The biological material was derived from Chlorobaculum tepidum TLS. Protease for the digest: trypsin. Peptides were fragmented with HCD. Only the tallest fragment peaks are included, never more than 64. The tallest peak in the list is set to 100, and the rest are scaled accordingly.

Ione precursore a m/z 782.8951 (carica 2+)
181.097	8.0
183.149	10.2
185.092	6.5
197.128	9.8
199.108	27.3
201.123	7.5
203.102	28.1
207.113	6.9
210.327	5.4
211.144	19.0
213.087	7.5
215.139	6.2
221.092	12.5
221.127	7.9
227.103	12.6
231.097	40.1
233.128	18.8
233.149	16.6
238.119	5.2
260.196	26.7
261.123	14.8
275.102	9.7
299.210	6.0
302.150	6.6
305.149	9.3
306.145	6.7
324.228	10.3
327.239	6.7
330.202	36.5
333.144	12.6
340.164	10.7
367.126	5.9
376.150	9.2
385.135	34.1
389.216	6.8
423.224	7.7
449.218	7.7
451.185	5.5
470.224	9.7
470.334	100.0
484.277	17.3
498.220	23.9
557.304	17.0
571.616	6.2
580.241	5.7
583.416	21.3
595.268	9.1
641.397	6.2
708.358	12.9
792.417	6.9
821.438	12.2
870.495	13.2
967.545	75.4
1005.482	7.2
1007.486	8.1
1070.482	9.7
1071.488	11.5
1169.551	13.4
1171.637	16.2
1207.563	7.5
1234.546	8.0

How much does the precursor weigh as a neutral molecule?
1563.776 Da, from (m/z − 1.00728) × 2.

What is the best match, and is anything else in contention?
* TEYGFPGDDIPIIK (prob. 99%)

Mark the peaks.
470.334 is y(4), 967.545 is y(9), 231.097 is b(2), 385.135 is int. PGDD, 203.102 is a(2), 260.196 is y(2), 498.220 is int. PGDDI, 583.416 is y(5), 211.144 is int. IP, 484.277 is y(9)^2, 1171.637 is y(11), 870.495 is y(8), 221.092 is int. YG, 324.228 is int. IPI, 183.149 is int. IP-CO, 376.150 is b(3)-H2O, 595.268 is int. PGDDIP, 213.087 is b(2)-H2O, 302.150 is int. GFP, 580.241 is b(5)-H2O, 451.185 is b(4)

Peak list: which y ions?
y2, y4, y5, y8, y9 and y11.

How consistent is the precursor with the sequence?
Taking 782.8983 as the calculated m/z, the error equals -4.1 ppm.

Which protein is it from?
Elongation factor Tu (tuf, Q8KAH0), residues 158 to 171.